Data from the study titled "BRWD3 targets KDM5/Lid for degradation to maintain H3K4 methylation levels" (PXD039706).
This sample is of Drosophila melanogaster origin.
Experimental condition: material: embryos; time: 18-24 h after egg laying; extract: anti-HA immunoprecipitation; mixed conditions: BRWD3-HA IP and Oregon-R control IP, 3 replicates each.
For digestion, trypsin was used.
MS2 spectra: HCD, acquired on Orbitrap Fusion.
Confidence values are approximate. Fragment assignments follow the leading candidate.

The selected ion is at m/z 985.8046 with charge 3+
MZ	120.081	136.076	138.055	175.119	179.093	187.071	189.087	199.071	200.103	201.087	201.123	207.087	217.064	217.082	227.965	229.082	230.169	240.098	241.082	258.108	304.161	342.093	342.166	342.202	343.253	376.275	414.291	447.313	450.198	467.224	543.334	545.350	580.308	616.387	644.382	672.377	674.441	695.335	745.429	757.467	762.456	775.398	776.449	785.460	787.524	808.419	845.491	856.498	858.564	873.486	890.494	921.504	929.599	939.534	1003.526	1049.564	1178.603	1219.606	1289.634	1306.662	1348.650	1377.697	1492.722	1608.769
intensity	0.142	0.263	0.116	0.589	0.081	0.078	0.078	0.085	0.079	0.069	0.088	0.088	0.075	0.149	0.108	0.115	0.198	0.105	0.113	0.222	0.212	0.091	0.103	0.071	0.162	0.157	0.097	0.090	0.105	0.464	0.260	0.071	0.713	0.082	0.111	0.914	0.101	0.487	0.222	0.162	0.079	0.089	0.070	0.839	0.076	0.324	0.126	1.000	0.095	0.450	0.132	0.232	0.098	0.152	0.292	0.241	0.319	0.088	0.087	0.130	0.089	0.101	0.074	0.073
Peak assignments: {"175.12": "y1 +R", "304.16": "y2 +E", "467.22": "y3 +Y", "580.31": "y4 +I", "695.34": "y5 +D", "808.42": "y6 +I", "921.50": "y7 +L", "1049.56": "y8 +Q", "1178.60": "y9 +E", "1306.66": "y10 +Q", "1377.70": "y11 +A", "1492.72": "y12 +D", "343.25": "b1 +[TMT6plex]-L", "414.29": "b2 +A", "543.33": "b3 +E", "672.38": "b4 +E", "785.46": "b5 +L", "856.50": "b6 +A", "1003.53": "b7 +M[Oxidation]", "1219.61": "b9 +SE", "1348.65": "b10 +E", "450.20": "y3-NH3", "1289.63": "y10-NH3", "939.53": "b7-CH4SO", "644.38": "a4", "757.47": "a5", "187.07": "int. DA", "189.09": "int. SE-CO", "199.07": "int. SE-H2O", "200.10": "int. AQ", "201.09": "int. AE", "217.08": "int. SE", "240.10": "int. QE-H2O", "258.11": "int. QE", "342.20": "int. LID", "136.08": "Y immonium", "230.17": "intact tag"}
Leading candidate: [TMT6plex]-LAEELAM[Oxidation]SEEDDAQEQLIDIYER - 0.99
Chemical formula: C122[13C]4H200N29[15N]O49S
Calculated mass: 2954.3906 Da
Bond coverage: 21 of 22
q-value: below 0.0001
From protein: ATP-binding cassette sub-family F member 2 (Dmel\CG9281, Q9VXR5)
Location: 163-185
Species: Drosophila melanogaster